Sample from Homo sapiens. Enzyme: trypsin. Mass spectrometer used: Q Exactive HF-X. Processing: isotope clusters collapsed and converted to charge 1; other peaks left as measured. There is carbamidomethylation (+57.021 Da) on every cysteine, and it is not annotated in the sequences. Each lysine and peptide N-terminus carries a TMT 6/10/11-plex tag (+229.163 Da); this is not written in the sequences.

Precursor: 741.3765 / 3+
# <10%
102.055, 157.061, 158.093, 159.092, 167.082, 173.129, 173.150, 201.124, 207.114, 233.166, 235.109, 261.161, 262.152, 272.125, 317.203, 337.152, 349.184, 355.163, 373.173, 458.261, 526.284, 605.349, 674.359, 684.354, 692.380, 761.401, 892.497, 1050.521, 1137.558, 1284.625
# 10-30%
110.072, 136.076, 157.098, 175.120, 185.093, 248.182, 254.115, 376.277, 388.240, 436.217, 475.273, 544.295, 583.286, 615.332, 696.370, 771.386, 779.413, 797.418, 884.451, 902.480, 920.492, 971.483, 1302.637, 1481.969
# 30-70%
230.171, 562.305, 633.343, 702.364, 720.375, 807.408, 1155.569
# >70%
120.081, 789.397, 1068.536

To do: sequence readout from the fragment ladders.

With m/z 741.3765 and charge 3+, the precursor has a neutral mass of 2221.108 Da.

y series, C-terminal end first, starting from the mass of water plus a proton (19.018):
y1 175.120: +156.102 = R
y2 262.152: +87.032 = S
y3 349.184: +87.032 = S
y4 436.217: +87.033 = S
y5 583.286: +147.069 = F
y6 696.370: +113.084 = L/I
y7 797.418: +101.048 = T
y8 884.451: +87.033 = S
y9 971.483: +87.032 = S
y10 1068.536: +97.053 = P
y11 1155.569: +87.033 = S
y12 1302.637: +147.068 = F
Difference between MH+ and the last y ion: 919.48 = an unassigned stretch

b series, read from the N-terminus, starting from a proton (1.007):
b1 317.203: +316.196 = S with the terminal +229.16
b2 388.240: +71.037 = A
b3 475.273: +87.033 = S
b4 562.305: +87.032 = S
b5 633.343: +71.038 = A
b6 720.375: +87.032 = S
b7 807.408: +87.033 = S
b8 920.492: +113.084 = L/I

With a calculated mass of 2221.107 Da, SASSASSLFSPSSTLFSSSR is the matched peptide. The ladders do not distinguish L from I.

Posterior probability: 0.99
Peak identities: 175.120: y1+, 262.152: y2+, 349.184: y3+, 436.217: y4+, 583.286: y5+, 696.370: y6+, 797.418: y7+, 884.451: y8+, 971.483: y9+, 1068.536: y10+, 1155.569: y11+, 1302.637: y12+, 317.203: b1+, 388.240: b2+, 475.273: b3+, 562.305: b4+, 633.343: b5+, 720.375: b6+, 807.408: b7+, 920.492: b8+, 158.093: y1-NH3+, 779.413: y7-H2O+, 1050.521: y10-H2O+, 1137.558: y11-H2O+, 1284.625: y12-H2O+, 544.295: b4-H2O+, 615.332: b5-H2O+, 702.364: b6-H2O+, 789.397: b7-H2O+, 902.480: b8-H2O+, 605.349: a5+, 692.380: a6+, 892.497: a8+, 157.098: int SP-CO, 167.082: int SP-H2O, 173.129: int SL-CO, 185.093: int SP, 201.124: int SL, 207.114: int FS-CO, 233.166: int LF-CO, 235.109: int FS, 254.115: int SPS-H2O, 261.161: int LF, 272.125: int SPS, 373.173: int PSST, 120.081: Imm-F, 230.171: whole tag